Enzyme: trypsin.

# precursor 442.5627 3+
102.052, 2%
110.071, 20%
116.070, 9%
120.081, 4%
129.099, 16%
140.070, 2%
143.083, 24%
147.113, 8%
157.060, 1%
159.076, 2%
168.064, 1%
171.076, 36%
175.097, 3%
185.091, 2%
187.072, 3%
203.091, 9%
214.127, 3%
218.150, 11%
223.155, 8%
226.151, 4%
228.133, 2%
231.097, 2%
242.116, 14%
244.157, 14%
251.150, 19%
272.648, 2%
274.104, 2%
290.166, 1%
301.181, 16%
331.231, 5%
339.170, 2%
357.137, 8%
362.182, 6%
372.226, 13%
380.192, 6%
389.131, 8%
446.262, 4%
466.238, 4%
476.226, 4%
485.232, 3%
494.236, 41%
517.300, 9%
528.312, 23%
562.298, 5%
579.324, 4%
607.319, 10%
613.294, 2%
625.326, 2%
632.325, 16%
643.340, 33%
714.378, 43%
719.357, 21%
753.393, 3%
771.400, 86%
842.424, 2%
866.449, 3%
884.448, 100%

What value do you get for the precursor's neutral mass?
Taking the proton mass 1.00728 off the m/z and then multiplying by 3 gives 1324.666 Da.

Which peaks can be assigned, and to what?
y1 +K	147.11
y2 +A	218.15
y3 +I	331.23
y4 +D	446.26
y5 +A	517.30
y6 +D	632.33
y7 +S	719.36
b2 +HL	251.15
b3 +E	380.19
b4 +N	494.24
b5 +I	607.32
b3-18	362.18
b4-18	476.23
b6-17^2	339.17
a2	223.16
a4	466.24
a5	579.32
int(SDA)	274.10
int(SDAD)	389.13
immonium H	110.07

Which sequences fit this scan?
* HLENISDADIAK	almost certain

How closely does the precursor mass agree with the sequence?
The theoretical m/z is 442.5614, which gives an error of +3.0 ppm.